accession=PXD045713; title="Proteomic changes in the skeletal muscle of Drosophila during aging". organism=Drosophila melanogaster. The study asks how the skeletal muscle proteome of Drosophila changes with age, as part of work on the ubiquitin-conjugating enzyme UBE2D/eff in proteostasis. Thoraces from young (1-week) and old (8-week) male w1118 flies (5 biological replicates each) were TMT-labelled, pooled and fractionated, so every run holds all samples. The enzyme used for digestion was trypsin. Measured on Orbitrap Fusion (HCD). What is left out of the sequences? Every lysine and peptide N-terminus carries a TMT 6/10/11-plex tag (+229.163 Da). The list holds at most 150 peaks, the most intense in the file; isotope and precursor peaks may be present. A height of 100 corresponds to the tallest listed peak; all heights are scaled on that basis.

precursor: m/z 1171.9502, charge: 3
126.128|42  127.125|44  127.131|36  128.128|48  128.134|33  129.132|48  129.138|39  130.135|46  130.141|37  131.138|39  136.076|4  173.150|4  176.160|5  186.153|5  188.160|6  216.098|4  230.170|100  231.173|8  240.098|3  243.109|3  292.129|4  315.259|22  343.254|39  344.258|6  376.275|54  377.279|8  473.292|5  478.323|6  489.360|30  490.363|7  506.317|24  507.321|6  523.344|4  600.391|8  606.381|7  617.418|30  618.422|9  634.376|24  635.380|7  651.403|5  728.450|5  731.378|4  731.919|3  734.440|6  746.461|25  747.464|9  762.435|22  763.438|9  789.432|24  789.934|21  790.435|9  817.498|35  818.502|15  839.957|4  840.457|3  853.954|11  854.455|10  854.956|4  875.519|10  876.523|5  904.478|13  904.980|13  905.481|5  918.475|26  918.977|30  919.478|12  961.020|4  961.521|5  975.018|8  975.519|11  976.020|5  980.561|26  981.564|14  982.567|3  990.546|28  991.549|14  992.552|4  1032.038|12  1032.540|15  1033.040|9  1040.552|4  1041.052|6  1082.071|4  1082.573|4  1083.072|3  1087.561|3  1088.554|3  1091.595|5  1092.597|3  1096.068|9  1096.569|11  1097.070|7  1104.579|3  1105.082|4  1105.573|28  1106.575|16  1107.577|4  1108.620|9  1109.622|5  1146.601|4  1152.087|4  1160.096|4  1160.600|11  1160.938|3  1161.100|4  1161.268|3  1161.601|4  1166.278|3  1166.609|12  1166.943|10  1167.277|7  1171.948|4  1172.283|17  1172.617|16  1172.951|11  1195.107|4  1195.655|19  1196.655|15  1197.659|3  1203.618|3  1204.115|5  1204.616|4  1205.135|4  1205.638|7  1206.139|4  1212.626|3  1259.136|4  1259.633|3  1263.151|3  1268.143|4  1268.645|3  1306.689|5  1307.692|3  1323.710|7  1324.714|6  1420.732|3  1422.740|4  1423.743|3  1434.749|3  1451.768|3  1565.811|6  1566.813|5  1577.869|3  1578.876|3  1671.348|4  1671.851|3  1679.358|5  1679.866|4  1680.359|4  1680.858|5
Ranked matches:
1. LYQQLDDKDEEINQQSQYAEQLK (0.99)
Modified residues: only the fixed ones
Chemical formula: C145[13C]12H248N35[15N]3O52
Precursor error: +1.3 ppm
Bond coverage: 22 of 22
Protein match: Kinesin heavy chain (Khc, P17210)
Protein positions: 444-466
Species: Drosophila melanogaster
Order taken from the database: none
Annotation: 126.13 = tag reporter, 127.13 = tag reporter, 127.13 = tag reporter, 128.13 = tag reporter, 128.13 = tag reporter, 129.13 = tag reporter, 129.14 = tag reporter, 130.14 = tag reporter, 130.14 = tag reporter, 131.14 = tag reporter, 136.08 = imm(Y), 216.10 = int(QS), 230.17 = tag ion, 231.17 = tag ion 13C, 243.11 = int(NQ), 292.13 = int(YQ), 315.26 = a1+, 343.25 = b1+, 344.26 = b1+ 13C, 376.28 = y1+, 377.28 = y1+ 13C, 473.29 = int(DK), 478.32 = a2+, 489.36 = y2+, 490.36 = y2+ 13C, 506.32 = b2+, 507.32 = b2+ 13C, 600.39 = y3-NH3+, 606.38 = a3+, 617.42 = y3+, 618.42 = y3+ 13C, 634.38 = b3+, 635.38 = b3+ 13C, 728.45 = y4-H2O+, 731.38 = int(KDEE), 731.92 = b8++, 734.44 = a4+, 746.46 = y4+, 747.46 = y4+ 13C, 762.44 = b4+, 763.44 = b4+ 13C, 789.43 = b9++, 789.93 = b9++ 13C, 790.44 = b9++ 13C2, 817.50 = y5+, 818.50 = y5+ 13C, 839.96 = y12++, 840.46 = y12++ 13C, 853.95 = b10++, 854.46 = b10++ 13C, 854.96 = b10++ 13C2, 875.52 = b5+, 876.52 = b5+ 13C, 904.48 = y13++, 904.98 = y13++ 13C, 905.48 = y13++ 13C2, 918.48 = b11++, 918.98 = b11++ 13C, 919.48 = b11++ 13C2, 975.02 = b12++, 975.52 = b12++ 13C, 976.02 = b12++ 13C2, 980.56 = y6+, 981.56 = y6+ 13C, 982.57 = y6+ 13C2, 990.55 = b6+, 991.55 = b6+ 13C, 992.55 = b6+ 13C2, 1032.04 = b13++, 1032.54 = b13++ 13C, 1033.04 = b13++ 13C2, 1087.56 = b7-H2O+, 1091.60 = y7-NH3+, 1092.60 = y7-NH3+ 13C, 1096.07 = b14++, 1096.57 = b14++ 13C, 1097.07 = b14++ 13C2, 1105.57 = b7+, 1106.58 = b7+ 13C, 1107.58 = b7+ 13C2, 1108.62 = y7+, 1109.62 = y7+ 13C, 1160.10 = b15++, 1160.60 = b15++ 13C, 1161.10 = b15++ 13C2, 1161.60 = b15++ 13C3, 1166.28 = prec-NH3+++, 1166.61 = prec-NH3+++ 13C, 1166.94 = prec-NH3+++ 13C2, 1167.28 = prec-NH3+++ 13C3, 1171.95 = prec+++, 1195.11 = b16-NH3++, 1195.66 = y8+, 1196.66 = y8+ 13C, 1197.66 = y8+ 13C2, 1203.62 = b16++, 1204.12 = b16++ 13C, 1204.62 = b16++ 13C2, 1205.14 = y16++, 1205.64 = y16++ 13C, 1206.14 = y16++ 13C2, 1259.14 = b17-NH3++, 1259.63 = b17-NH3++ 13C, 1306.69 = y9-NH3+, 1307.69 = y9-NH3+ 13C, 1323.71 = y9+, 1324.71 = y9+ 13C, 1434.75 = y10-NH3+, 1451.77 = y10+, 1565.81 = y11+, 1566.81 = y11+ 13C, 1577.87 = b9+, 1578.88 = b9+ 13C